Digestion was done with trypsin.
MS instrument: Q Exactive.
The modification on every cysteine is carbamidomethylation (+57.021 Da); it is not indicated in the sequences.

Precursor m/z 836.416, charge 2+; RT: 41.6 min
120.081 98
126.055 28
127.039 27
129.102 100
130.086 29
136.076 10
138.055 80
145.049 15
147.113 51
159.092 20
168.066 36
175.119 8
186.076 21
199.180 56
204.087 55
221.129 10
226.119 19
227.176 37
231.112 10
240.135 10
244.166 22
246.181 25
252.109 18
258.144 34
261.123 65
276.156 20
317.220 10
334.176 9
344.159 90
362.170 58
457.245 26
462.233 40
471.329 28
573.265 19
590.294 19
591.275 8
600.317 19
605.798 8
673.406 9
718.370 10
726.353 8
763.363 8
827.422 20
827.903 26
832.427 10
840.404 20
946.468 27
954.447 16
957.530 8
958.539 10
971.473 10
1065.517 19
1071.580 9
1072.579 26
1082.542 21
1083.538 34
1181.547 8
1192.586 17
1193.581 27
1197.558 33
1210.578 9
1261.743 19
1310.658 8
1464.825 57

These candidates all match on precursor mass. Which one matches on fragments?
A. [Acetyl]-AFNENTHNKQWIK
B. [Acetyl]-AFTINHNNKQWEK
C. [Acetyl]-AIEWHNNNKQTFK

It's B: [Acetyl]-AFTINHNNKQWEK. b and y ion matches: 3 for A, 18 for B and 2 for C.

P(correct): 0.99
What each peak is:
* 120.08 = imm F
* 129.10 = y1-H2O
* 130.09 = y1-NH3
* 147.11 = y1
* 159.09 = imm W
* 252.11 = int(NH)
* 258.14 = y2-H2O
* 261.12 = b2
* 276.16 = y2
* 334.18 = a3
* 344.16 = b3-H2O
* 362.17 = b3
* 457.25 = b4-H2O
* 462.23 = y3
* 573.27 = y4-NH3
* 590.29 = y4
* 605.80 = b10++
* 726.35 = b6
* 763.36 = b12++
* 827.42 = prec-H2O++
* 827.90 = prec-NH3++
* 832.43 = y6
* 840.40 = b7
* 946.47 = y7
* 954.45 = b8
* 1065.52 = b9-NH3
* 1082.54 = b9
* 1083.54 = y8
* 1192.59 = b10-H2O
* 1193.58 = b10-NH3
* 1197.56 = y9
* 1210.58 = b10
* 1310.66 = y10